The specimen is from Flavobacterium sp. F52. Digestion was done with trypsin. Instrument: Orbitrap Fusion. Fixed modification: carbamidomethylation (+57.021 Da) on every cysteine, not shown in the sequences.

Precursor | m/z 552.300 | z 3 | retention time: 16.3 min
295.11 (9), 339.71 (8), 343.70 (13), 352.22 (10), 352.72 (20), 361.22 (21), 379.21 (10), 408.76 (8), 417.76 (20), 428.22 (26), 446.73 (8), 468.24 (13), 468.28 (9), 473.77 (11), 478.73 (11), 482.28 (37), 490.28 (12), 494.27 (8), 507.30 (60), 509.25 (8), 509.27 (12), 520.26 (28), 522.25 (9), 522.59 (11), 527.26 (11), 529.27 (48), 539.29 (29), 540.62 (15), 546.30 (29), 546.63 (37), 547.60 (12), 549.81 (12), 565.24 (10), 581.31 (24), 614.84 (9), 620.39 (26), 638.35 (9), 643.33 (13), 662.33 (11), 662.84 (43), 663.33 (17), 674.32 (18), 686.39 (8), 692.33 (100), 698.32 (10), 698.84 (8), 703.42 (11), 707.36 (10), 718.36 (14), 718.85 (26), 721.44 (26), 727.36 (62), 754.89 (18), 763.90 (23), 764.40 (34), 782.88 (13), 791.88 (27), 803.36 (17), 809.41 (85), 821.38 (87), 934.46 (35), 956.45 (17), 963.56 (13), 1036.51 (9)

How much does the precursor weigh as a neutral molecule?
1653.878 Da, obtained as 3 × (m/z − 1.00728).

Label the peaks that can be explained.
[(428.22, "y4"), (529.27, "y5 +T"), (692.33, "y6 +Y"), (821.38, "y7 +E"), (934.46, "y8 +L"), (643.33, "y11(2+) +HIT"), (707.36, "y12(2+) +Q"), (763.90, "y13(2+) +L"), (507.30, "b4"), (620.39, "b5 +I"), (721.44, "b6 +T"), (361.22, "b6(2+)"), (417.76, "b7(2+) +L"), (963.56, "b8 +E"), (482.28, "b8(2+)"), (754.89, "b13(2+)"), (674.32, "y6-H2O"), (803.36, "y7-H2O"), (509.25, "y9-H2O(2+)"), (698.84, "y12-NH3(2+)"), (490.28, "b4-NH3"), (703.42, "b6-H2O"), (352.22, "b6-H2O(2+)"), (408.76, "b7-H2O(2+)"), (473.77, "b8-NH3(2+)"), (546.30, "prec-H2O(3+)"), (546.63, "prec-NH3(3+)"), (379.21, "int(LQH)"), (764.40, "y13(2+)+i")]

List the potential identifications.
KLQHITLEYTGSHK, secure, 99%

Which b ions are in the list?
b4, b5, b6, b7, b8 and b13.

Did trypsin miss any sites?
1: after K1.

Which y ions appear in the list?
y4, y5, y6, y7, y8, y11, y12 and y13.